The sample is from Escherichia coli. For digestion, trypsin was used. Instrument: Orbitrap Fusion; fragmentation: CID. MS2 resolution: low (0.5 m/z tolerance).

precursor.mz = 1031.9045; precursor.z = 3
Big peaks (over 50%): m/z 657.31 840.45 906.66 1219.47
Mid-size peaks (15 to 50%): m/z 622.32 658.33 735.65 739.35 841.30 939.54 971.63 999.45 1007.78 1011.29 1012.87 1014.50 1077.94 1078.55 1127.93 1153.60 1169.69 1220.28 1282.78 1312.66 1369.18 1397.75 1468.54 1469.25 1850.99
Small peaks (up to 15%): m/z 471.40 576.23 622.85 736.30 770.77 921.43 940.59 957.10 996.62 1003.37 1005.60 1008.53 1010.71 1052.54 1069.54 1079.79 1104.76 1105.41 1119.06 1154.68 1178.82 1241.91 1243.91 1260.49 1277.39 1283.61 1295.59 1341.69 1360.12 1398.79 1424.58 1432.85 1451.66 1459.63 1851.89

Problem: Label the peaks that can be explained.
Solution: {"471.40": "b2", "576.23": "y3", "622.32": "b8 2+", "657.31": "b4", "658.33": "b4 isotope", "735.65": "b10 2+", "739.35": "y4", "840.45": "y5", "841.30": "y5 isotope", "906.66": "b13 2+", "921.43": "y6-H2O", "939.54": "y6", "940.59": "y6 isotope", "1052.54": "y7", "1069.54": "b16-NH3 2+ or b16-H2O 2+", "1078.55": "b16 2+", "1104.76": "y15 2+", "1119.06": "b17-NH3 2+ or b17-H2O 2+", "1127.93": "b17 2+", "1153.60": "y8", "1154.68": "y8 isotope", "1219.47": "y18 2+", "1243.91": "b8", "1282.78": "y9", "1283.61": "y9 isotope", "1295.59": "b20 2+", "1312.66": "y20 2+", "1369.18": "y21 2+", "1397.75": "y10", "1398.79": "y10 isotope", "1850.99": "y14", "1851.89": "y14 isotope"}

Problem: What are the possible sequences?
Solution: [+229.1629]-QLADGTAK[+229.1629]PEVQDETLVTYAEK[+229.1629]
Match confidence: firm, 99%

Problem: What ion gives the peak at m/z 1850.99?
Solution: Assignment for m/z 1850.99: y14, i.e. the last 14 residues (PEVQDETLVTYAEK), charge 1+.

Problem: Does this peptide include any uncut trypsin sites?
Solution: None.

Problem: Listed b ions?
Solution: b2, b4, b8, b10, b13, b16, b17 and b20.